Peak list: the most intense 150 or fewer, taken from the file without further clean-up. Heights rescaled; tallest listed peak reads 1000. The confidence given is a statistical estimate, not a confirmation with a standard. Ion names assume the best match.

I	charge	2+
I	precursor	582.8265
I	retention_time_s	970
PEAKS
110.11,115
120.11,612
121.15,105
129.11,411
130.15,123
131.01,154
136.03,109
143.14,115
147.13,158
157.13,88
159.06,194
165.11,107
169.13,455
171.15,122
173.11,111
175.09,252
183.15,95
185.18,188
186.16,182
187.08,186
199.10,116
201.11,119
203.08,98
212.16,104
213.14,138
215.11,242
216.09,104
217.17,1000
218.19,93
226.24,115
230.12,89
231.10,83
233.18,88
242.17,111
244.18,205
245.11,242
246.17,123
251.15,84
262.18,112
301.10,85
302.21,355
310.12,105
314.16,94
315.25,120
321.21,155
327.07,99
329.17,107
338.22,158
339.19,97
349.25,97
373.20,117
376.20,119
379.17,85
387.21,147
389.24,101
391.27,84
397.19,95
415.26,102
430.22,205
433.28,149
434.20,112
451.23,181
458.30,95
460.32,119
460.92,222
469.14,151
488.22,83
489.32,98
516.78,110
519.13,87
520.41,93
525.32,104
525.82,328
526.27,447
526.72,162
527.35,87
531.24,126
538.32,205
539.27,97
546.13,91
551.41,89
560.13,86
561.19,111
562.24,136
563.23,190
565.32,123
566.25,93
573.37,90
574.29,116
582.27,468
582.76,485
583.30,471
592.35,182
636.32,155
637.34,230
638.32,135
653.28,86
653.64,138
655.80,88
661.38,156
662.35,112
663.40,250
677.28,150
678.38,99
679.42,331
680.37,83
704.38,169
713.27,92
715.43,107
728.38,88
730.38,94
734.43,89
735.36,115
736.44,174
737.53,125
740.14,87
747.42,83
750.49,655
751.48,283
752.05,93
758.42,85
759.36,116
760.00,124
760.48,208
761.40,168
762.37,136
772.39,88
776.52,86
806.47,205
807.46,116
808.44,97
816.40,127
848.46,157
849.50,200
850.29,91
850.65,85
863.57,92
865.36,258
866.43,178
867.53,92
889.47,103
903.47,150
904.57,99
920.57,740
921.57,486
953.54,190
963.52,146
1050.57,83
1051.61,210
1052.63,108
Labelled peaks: 129.11 y1-H2O+, 136.03 imm Y, 147.13 y1+, 217.17 a2+, 226.24 y2-H2O+, 244.18 y2+, 245.11 b2+, 302.21 b3+, 415.26 b4+, 526.27 y10++, 573.37 b6+, 592.35 y5+, 679.42 y6+, 680.37 y6+ M+1, 736.44 b7+, 750.49 y7+, 751.48 y7+ M+1, 863.57 y8+, 920.57 y9+, 1051.61 y10+, 1052.63 y10+ M+1
Putative peptide: LMGLASYGKPK (very high)
Modified residues: none; Calculated mass: 1163.6373 Da; Mass error: +1.0 ppm; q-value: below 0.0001; Protein match: Carbamoyltransferase (Nmar_0127, A9A1Q6); Taxon: Nitrosopumilus maritimus; Measured neutral mass: 1163.638 Da

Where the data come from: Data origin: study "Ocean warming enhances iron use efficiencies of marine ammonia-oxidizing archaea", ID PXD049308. The sample originates from Nitrosopumilus maritimus SCM1. Conditions of this sample: strain: SCM1; material: whole cells; medium: trace metal clean medium with 1 mM ammonia. The proteins underwent trypsin digestion. Mass spectrometer used: Orbitrap Fusion. Fragment m/z values are accurate only to about 0.5.